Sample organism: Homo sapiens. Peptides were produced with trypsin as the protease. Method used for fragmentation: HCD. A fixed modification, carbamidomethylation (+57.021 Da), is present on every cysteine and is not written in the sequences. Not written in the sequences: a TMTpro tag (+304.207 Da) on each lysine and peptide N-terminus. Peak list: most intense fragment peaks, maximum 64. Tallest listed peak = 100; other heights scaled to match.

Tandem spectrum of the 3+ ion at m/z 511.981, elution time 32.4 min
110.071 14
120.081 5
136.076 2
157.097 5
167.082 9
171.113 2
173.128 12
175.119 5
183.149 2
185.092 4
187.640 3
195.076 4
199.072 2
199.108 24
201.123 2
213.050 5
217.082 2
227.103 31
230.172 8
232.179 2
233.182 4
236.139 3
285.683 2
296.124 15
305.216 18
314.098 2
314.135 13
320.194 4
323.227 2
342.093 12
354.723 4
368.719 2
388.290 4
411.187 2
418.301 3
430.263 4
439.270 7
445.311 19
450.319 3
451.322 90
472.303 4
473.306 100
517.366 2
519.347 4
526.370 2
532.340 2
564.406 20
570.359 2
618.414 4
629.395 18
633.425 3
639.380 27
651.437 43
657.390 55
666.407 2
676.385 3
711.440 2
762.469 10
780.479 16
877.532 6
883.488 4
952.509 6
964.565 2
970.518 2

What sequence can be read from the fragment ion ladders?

The precursor's neutral mass is 1532.921 Da, given m/z 511.981 and charge 3+.

In the y series, reading runs from the C-terminus and begins at water plus a proton (19.018):
y1 451.322: +432.304 = K(+304.21)
y2 564.406: +113.084 = L/I
y3 651.437: +87.031 = S
y4 780.479: +129.042 = E
y5 877.532: +97.053 = P
y6 964.565: +87.033 = S
MH+ exceeds the last y ion by 569.36, corresponding to a gap, left open

From the N-terminus, the b series, with one proton (1.007) as its origin:
b2 473.306: +472.299 = a gap, perhaps A + P, after taking off the terminal +304.21
b3 570.359: +97.053 = P
b4 657.390: +87.031 = S
b6 883.488: +226.098 = a gap, perhaps E + P
b7 970.518: +87.030 = S
Beyond the last b ion, up to the whole peptide (MH+, less water): 545.40 = a gap, perhaps K(+304.21) + L/I

Result: {472.299}PSPESLK, incomplete where a mass is shown. I and L are not distinguished.

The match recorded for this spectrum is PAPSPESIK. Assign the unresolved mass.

472.299: [TMTpro]-PA, 472.297 by calculation
Total: 1532.906 Da calculated, 1532.921 Da from the precursor.

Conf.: 0.90
Peaks accounted for: 157.097 -> internal PS-CO, 167.082 -> internal PS-H2O, 173.128 -> internal SI-CO, 185.092 -> internal PS, 199.072 -> internal ES-H2O, 199.108 -> internal PE-CO, 201.123 -> internal SI, 217.082 -> internal ES, 227.103 -> internal PE, 296.124 -> internal SPE-H2O, 305.216 -> cleaved tag, 314.135 -> internal SPE, 411.187 -> internal PSPE, 430.263 -> y(5)-H2O++, 439.270 -> y(5)++, 445.311 -> a(2)+, 451.322 -> y(1)+, 473.306 -> b(2)+, 564.406 -> y(2)+, 570.359 -> b(3)+, 629.395 -> a(4)+, 633.425 -> y(3)-H2O+, 639.380 -> b(4)-H2O+, 651.437 -> y(3)+, 657.390 -> b(4)+, 762.469 -> y(4)-H2O+, 780.479 -> y(4)+, 877.532 -> y(5)+, 883.488 -> b(6)+, 952.509 -> b(7)-H2O+, 964.565 -> y(6)+, 970.518 -> b(7)+